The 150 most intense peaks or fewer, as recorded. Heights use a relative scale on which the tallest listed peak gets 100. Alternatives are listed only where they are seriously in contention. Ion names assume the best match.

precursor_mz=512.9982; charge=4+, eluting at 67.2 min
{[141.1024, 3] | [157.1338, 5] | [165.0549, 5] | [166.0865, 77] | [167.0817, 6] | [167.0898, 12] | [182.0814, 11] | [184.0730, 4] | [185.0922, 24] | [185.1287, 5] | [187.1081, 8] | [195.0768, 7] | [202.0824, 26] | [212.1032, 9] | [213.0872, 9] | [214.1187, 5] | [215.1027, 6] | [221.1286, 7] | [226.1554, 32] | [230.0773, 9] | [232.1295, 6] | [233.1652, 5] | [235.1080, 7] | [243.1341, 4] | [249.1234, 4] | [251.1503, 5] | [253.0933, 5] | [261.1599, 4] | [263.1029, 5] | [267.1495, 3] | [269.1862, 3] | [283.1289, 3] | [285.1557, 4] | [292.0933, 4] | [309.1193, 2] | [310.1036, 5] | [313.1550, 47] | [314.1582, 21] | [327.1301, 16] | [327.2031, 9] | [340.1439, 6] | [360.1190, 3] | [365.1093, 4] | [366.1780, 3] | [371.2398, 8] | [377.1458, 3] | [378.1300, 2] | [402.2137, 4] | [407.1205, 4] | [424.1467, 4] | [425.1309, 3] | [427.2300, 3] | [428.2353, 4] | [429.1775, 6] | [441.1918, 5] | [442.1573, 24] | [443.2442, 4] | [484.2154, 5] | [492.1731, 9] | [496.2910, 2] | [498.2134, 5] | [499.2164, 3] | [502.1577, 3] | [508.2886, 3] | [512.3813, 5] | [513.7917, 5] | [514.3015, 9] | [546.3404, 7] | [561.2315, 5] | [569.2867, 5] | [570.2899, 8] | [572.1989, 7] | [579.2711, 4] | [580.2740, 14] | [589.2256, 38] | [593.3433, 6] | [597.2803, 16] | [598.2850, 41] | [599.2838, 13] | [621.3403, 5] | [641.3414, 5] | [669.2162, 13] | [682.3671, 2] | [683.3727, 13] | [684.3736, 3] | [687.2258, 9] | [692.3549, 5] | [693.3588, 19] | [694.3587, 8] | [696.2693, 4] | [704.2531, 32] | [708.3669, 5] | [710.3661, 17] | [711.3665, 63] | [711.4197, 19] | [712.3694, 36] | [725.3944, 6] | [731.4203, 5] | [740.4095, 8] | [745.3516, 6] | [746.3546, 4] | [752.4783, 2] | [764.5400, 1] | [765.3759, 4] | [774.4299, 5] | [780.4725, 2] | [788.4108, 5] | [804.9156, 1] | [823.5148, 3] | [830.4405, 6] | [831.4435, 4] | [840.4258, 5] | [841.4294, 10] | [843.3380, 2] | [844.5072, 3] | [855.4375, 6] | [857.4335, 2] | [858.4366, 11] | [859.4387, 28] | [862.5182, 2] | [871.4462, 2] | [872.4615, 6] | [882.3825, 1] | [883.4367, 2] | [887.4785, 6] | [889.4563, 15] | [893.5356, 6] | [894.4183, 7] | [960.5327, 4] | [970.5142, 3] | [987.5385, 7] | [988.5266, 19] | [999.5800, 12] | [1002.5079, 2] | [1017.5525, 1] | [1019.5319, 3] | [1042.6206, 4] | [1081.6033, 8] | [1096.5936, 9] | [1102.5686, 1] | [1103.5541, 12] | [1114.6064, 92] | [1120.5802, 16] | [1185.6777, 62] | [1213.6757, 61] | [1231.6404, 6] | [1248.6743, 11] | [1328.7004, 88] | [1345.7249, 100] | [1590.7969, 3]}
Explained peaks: 1345.7249 [y11], 1328.7004 [y11-NH3], 589.2256 [b5], 704.2531 [b6], 185.0922 [a2], 442.1573 [b4], 327.1301 [b3], 1120.5802 [y9], 580.2740 [y5-NH3], 1103.5541 [y9-NH3], 1248.6743 [y10], 687.2258 [b6-NH3], 213.0872 [b2], 492.1731 [NDFD internal], 327.2031 [PKT internal], 195.0768 [b2-H2O], 572.1989 [b5-NH3], 872.4615 [y7], 215.1027 [y2-NH3], 725.3944 [y6], 1231.6404 [y10-NH3], 232.1295 [y2], 855.4375 [y7-NH3], 310.1036 [b3-NH3], 214.1187 [y2-H2O], 621.3403 [PKTFF internal], 484.2154 [y4], 561.2315 [a5], 708.3669 [y6-NH3], 424.1467 [b4-H2O], 425.1309 [b4-NH3], 377.1458 [NDF internal], 366.1780 [LHD internal], 1019.5319 [y8], 1590.7969 [y13-NH3], 309.1193 [b3-H2O], 1002.5079 [y8-NH3], 378.1300 [DFD internal], 1102.5686 [y9-H2O]
Proposed sequence: DPNDFDPKTFFKLHDVN 99%
Modifications: none
Chemical formula: C94H133N23O29
Theoretical neutral mass: 2047.9640 Da
Mass error: -0.1 ppm
Explained intensity: 31%
Bonds covered: 12 of 16
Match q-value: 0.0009
Source protein: Nucleobindin-2 (NUCB2, P80303)
Residues: 240-256
Species: Homo sapiens
Observed mass: 2047.964 Da
Order taken from the database: D1-P2, K12-L13, H14-D15, V16-N17

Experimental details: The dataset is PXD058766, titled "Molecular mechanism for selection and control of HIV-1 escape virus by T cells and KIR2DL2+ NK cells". Species listed for the study: Homo sapiens and Human immunodeficiency virus 1. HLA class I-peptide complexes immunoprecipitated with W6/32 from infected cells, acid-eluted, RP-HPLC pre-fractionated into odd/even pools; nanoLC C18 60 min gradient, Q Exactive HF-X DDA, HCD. Sample details: strain: CD4.221-C*12:02; material: B lymphoblastoid cells; treatment: HIV-1 NL4-3 PolV472A infection; genotype: virus Pol V472A mutant; time: 3 days post infection; extract: HLA class I peptides (W6/32 immunoprecipitation); fraction: even fraction pool. There was no protease digestion in this experiment.